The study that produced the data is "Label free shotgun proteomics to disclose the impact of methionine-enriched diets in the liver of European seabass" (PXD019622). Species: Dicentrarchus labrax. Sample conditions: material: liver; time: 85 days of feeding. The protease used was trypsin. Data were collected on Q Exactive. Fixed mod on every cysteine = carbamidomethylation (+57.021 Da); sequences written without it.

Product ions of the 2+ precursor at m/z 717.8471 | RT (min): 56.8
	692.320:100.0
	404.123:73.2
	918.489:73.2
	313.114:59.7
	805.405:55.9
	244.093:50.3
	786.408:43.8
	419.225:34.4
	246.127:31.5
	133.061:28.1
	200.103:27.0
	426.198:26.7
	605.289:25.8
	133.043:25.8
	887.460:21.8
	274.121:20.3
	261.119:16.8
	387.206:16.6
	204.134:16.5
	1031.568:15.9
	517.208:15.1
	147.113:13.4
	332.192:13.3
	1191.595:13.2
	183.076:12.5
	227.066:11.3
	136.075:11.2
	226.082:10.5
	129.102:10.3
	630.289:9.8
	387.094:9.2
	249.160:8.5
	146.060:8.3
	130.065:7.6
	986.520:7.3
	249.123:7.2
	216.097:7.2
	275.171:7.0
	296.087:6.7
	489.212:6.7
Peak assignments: 129.102 [y1-H2O], 133.043 [imm(C(cam))], 147.113 [y1], 204.134 [y2], 216.097 [a2], 226.082 [b2-H2O], 227.066 [b2-NH3], 244.093 [b2], 246.127 [internal CI-CO], 274.121 [internal CI], 275.171 [y3], 332.192 [y4], 387.094 [b3-NH3], 387.206 [internal CIL], 404.123 [b3], 419.225 [y5], 489.212 [a4], 517.208 [b4], 605.289 [y7], 630.289 [b5], 692.320 [y8], 805.405 [y9], 918.489 [y10], 1031.568 [y11], 1191.595 [y12]
Peptide: DQCILISGESGAGK (confidence 98%)
Modifications: only the fixed ones
Precursor error: -1.7 ppm
Share of listed intensity explained: 69%
Precursor neutral mass: 1433.680 Da